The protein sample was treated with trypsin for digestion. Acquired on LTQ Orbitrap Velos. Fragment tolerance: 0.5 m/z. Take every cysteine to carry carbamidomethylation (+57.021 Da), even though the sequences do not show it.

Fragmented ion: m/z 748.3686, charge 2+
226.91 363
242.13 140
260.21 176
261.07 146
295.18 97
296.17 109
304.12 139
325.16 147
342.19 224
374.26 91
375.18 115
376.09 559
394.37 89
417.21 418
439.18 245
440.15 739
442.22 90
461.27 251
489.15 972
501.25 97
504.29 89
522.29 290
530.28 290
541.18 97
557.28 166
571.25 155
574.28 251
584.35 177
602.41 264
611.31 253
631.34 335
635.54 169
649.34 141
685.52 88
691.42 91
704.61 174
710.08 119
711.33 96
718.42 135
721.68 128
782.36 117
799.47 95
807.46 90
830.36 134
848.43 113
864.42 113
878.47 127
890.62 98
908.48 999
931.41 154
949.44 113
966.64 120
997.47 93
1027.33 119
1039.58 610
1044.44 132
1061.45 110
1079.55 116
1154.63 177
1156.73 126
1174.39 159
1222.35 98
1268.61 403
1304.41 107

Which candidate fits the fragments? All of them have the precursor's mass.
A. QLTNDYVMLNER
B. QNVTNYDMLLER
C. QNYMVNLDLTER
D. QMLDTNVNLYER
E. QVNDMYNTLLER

Answer: E (QVNDMYNTLLER). Matched b and y ions per candidate: 3 for A, 8 for B, 1 for C, 3 for D and 11 for E.

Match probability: 99%
Peak annotations: y_2 at 304.12, b_3-NH3 at 325.16, b_3 at 342.19, y_3 at 417.21, b_4-H2O at 439.18, b_4-NH3 at 440.15, y_4 at 530.28, b_5-NH3 at 571.25, y_5 at 631.34, y_7 at 908.48, b_8-NH3 at 949.44, y_8 at 1039.58, b_9-H2O at 1061.45, b_9 at 1079.55, y_9 at 1154.63, y_10 at 1268.61